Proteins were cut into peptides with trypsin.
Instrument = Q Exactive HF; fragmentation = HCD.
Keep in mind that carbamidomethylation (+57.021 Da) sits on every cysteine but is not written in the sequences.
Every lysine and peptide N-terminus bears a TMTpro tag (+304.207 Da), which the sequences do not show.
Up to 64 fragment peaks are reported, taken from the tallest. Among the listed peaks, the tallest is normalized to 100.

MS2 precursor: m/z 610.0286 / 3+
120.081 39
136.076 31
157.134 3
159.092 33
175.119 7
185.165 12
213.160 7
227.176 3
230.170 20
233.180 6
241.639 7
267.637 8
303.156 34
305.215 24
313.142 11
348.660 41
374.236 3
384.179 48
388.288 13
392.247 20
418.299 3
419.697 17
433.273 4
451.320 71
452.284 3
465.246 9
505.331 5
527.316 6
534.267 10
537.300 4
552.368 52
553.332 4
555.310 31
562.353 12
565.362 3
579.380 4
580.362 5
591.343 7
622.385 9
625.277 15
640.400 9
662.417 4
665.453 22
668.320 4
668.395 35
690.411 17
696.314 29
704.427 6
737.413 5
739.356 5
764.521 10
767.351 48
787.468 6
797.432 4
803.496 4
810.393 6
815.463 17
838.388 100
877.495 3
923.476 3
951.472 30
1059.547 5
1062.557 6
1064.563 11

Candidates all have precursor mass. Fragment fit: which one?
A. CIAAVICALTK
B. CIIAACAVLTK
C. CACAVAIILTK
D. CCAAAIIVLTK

D

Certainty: firm, 99%
Annotated peaks:
| m/z | ion |
|---|---|
| 305.215 | intact tag |
| 451.320 | y1 |
| 465.246 | b1 |
| 552.368 | y2 |
| 625.277 | b2 |
| 665.453 | y3 |
| 668.320 | a3 |
| 696.314 | b3 |
| 739.356 | a4 |
| 764.521 | y4 |
| 767.351 | b4 |
| 810.393 | a5 |
| 838.388 | b5 |
| 923.476 | a6 |
| 951.472 | b6 |
| 1064.563 | b7 |